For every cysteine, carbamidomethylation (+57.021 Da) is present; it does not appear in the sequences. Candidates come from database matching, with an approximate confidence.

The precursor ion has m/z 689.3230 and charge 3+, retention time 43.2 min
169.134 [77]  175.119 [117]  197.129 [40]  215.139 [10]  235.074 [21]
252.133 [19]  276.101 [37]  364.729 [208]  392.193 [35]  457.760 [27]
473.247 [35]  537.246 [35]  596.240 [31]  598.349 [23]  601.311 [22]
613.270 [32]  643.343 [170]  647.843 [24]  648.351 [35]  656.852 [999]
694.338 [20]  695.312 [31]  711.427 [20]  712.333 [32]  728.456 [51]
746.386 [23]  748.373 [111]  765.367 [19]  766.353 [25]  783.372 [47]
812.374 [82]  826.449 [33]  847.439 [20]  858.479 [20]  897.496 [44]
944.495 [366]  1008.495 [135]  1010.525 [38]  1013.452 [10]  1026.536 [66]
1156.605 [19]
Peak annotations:
- y1 +R, 175.119
- y5, 537.246
- y7 +FQ, 812.374
- y9 +PV, 1008.495
- b6, 613.270
- b7 +V, 712.333
- b8 +A, 783.372
- y5-CH4SO, 473.247
- y7-CH4SO, 748.373
- y8-CH4SO, 847.439
- y9-CH4SO, 944.495
- b6-NH3, 596.240
- b7-NH3, 695.312
- b8-H2O, 765.367
- b8-NH3, 766.353
Best hit: QQNQGGVAM[+15.9949]GAPVFQGGM[+15.9949]TR
Posterior probability: 90%
Modified residues: oxidation on M9 and oxidation on M18 | Intensity explained: 35% | Backbone bonds with an ion: 7 of 19 | Neutral mass: 2064.947 Da | Residues whose order the peaks leave open: Q1-G6, M9-A11, P12-V13, F14-Q15, G16-T19

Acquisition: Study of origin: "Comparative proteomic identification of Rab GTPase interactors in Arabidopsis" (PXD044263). The sample under study is from Arabidopsis thaliana. Sample details: strain: Col-0; material: roots; treatment: naphthyl acetic acid; dose: 5 µM; time: 3 days after treatment (17 days growth); medium: 0.3x Murashige and Skoog, 1% sucrose, liquid; extract: anti-GFP co-immunoprecipitation of crosslinked microsomes. Protease for the digest: trypsin. Acquisition was done on Q Exactive.